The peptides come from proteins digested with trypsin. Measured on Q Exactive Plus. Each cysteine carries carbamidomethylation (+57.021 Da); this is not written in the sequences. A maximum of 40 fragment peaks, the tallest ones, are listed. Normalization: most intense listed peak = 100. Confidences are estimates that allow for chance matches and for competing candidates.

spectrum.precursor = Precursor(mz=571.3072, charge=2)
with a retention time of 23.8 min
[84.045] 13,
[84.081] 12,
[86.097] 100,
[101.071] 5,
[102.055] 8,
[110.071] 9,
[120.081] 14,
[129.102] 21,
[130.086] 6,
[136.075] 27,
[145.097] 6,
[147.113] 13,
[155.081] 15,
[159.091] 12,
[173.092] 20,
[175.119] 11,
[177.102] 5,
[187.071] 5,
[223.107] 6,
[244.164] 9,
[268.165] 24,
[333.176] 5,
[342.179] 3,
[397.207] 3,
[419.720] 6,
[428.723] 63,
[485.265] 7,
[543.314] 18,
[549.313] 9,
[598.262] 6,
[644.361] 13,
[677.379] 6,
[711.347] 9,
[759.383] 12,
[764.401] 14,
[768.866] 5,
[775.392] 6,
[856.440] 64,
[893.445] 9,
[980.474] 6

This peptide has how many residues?
11 residues.

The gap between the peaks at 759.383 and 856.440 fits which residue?
For a gap of 97.057, the match is proline (P), with residue mass 97.053.

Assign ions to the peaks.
[(84.045, "imm. E-H2O"), (84.081, "imm. K-NH3"), (86.097, "imm. L/I"), (102.055, "imm. E"), (129.102, "y1-H2O"), (130.086, "y1-NH3"), (145.097, "a2"), (147.113, "y1"), (155.081, "b2-H2O"), (173.092, "b2"), (268.165, "b3-H2O"), (397.207, "internal PGIE"), (419.720, "y8-H2O++"), (428.723, "y8++"), (485.265, "y9++"), (543.314, "y5"), (644.361, "y6"), (759.383, "y7"), (856.440, "y8")]

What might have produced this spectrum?
ATLPDTPGIEK, almost certain, 99%

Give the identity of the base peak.
For m/z 86.097, the assignment is imm. L/I: the immonium ion of leucine or isoleucine.

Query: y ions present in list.
y1, y5, y6, y7, y8 and y9.